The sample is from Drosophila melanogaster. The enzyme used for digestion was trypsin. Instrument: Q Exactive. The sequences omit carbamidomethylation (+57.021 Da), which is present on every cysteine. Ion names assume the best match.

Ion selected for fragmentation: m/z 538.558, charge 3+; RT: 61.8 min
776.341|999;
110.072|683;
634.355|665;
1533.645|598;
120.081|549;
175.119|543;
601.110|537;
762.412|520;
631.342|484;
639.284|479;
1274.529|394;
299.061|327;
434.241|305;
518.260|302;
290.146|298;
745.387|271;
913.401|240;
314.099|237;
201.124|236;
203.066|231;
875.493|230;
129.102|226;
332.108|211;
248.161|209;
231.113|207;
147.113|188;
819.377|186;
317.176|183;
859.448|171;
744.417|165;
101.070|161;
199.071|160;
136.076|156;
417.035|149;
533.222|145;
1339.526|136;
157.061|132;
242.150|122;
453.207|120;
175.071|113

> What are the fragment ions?
101.070: a1, 110.072: Imm-H, 120.081: Imm-F, 136.076: Imm-Y, 175.119: y1, 290.146: y2, 453.207: y3, 639.284: y4, 776.341: y5, 913.401: y6, 1274.529: y9-CH4SO

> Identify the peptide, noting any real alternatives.
QFM[Oxidation]DYHHWYDR
Match confidence: secure, 99%
Further peaks fit a co-eluting peptide: SDLQSIWTK/2 at m/z 539.28, with 147.113: y1, 203.066: b2, 248.161: y2, 434.241: y3, 634.355: y5, 762.412: y6, 875.493: y7